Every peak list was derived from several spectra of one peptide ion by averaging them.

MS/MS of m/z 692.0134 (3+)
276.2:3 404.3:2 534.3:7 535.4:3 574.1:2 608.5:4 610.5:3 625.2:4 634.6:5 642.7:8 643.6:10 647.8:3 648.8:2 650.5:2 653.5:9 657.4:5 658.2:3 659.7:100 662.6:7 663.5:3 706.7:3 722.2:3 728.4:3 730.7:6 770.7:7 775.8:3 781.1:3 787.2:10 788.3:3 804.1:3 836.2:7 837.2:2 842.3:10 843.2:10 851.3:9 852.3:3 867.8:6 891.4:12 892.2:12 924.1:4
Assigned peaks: y4 534.3, y9++ 574.1, y10++ 657.4, b2 276.2, b3 404.3, b10++ 650.5, y10-H3PO4++ 608.5, y13-H3PO4++ 787.2, y14-H3PO4++ 851.3, b12-H3PO4++ 722.2, y14-NH3++ or y14-H2O++ 891.4, p-H3PO4+++ 659.7, y4 iso1 535.4
Rank 1: FKQIEDS[+79.9663]EEIIKYVPR
Estimated probability: 0.99
Mods: phosphorylation on S7; Elemental formula: C91H145N22O31P; Theoretical neutral mass: 2073.0184 Da

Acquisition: The sample comes from Plasmodium falciparum. Precursor fragmentation: CID. Fragment masses are of low resolution, good to about 0.5 m/z.